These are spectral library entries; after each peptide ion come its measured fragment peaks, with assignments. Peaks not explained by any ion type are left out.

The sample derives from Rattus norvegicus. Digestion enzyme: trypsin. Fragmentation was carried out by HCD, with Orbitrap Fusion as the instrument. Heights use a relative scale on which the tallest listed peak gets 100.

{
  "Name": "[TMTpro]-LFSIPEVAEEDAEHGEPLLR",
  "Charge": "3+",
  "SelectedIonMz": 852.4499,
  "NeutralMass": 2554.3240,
  "mass": [652.399, 765.483, 227.103, 498.340, 418.299, 684.404, 821.463, 565.367, 634.388, 326.171, 175.119, 199.108, 747.473, 411.235, 737.488, 991.579, 305.214, 1021.542, 390.304, 1137.572, 1136.568, 481.313, 397.208],
  "y": [100.0, 90.6, 84.2, 66.4, 65.1, 43.3, 38.0, 36.6, 35.2, 34.1, 32.7, 32.5, 29.8, 24.9, 24.7, 23.5, 20.6, 20.5, 18.6, 15.2, 11.4, 11.3, 10.9],
  "annotation": ["b3+", "b4+", "int. PE", "y4+", "b1+", "y6+", "y7+", "b2+", "b3-H2O+", "int. PEV", "y1+", "int. PE-CO", "b4-H2O+", "y7++", "a4+", "b6+", "cleaved tag", "y9+", "a1+", "y10+ iso1", "y10+", "y4-NH3+", "int. PEVA"]
}
Chance of being right: 99%

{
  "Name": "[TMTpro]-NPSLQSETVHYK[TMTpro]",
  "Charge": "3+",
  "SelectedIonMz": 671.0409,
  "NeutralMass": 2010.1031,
  "mass": [614.383, 419.257, 451.320, 751.442, 603.342, 716.426, 376.225, 585.331, 844.485, 305.214, 301.130, 273.134, 1161.607, 850.511, 426.235, 391.262, 688.431, 1143.597, 1060.559, 575.347, 698.416, 951.559, 237.135],
  "y": [100.0, 97.7, 89.4, 61.1, 47.9, 46.7, 46.3, 25.2, 23.3, 21.0, 14.7, 14.5, 13.3, 10.0, 9.1, 9.0, 8.9, 7.7, 7.6, 7.4, 6.7, 6.6, 6.5],
  "annotation": ["y2+", "b1+", "y1+", "y3+", "b3+", "b4+", "y3++", "b3-H2O+", "b5+", "cleaved tag", "int. HY", "int. HY-CO", "b8+", "y4+", "int. PSLQ", "a1+", "a4+", "b8-H2O+", "b7+", "a3+", "b4-H2O+", "y5+", "int. VH"]
}
Chance of being right: 99%